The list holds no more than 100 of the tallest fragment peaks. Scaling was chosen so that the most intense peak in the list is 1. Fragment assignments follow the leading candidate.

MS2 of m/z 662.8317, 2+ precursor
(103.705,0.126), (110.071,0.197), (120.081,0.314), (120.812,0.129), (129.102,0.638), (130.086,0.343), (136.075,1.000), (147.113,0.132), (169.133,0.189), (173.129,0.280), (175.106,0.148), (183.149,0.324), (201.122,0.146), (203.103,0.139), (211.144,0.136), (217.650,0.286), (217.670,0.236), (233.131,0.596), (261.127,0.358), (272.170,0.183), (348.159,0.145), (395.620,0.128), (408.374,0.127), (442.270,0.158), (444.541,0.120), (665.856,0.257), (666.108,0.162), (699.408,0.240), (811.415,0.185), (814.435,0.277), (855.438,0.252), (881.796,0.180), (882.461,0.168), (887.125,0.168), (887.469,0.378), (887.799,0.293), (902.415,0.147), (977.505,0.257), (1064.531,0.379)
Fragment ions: y(2) +PR = 272.170, y(4) +GL = 442.270, y(7) +SGI = 699.408, y(8) +D = 814.435, y(9) +Y = 977.505, y(10) +S = 1064.531, b(2) +M(ox)L = 261.127, b(3) +S = 348.159, a(2) = 233.131, imm Y = 136.075
Peptide candidates:
  M(ox)LSYDSGIGLPR, firm, 99%
Molecular formula: C57H93N15O19S; Precursor error: -0.3 ppm; Matched intensity: 36%; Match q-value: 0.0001; Precursor neutral mass: 1323.649 Da

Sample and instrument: The material is from Mus musculus. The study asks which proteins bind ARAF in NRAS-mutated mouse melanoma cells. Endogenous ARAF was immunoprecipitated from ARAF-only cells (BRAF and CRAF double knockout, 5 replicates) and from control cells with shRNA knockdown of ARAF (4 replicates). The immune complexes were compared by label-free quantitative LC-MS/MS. Conditions of this sample: strain: NRAS-mutated mouse melanoma cells; material: cultured melanoma cells; medium: HAM F-12 with 10% fetal bovine serum; extract: anti-ARAF immunoprecipitation, on-bead tryptic digest. Protease used: trypsin. Fragmentation was carried out by HCD, with Q Exactive HF-X as the instrument.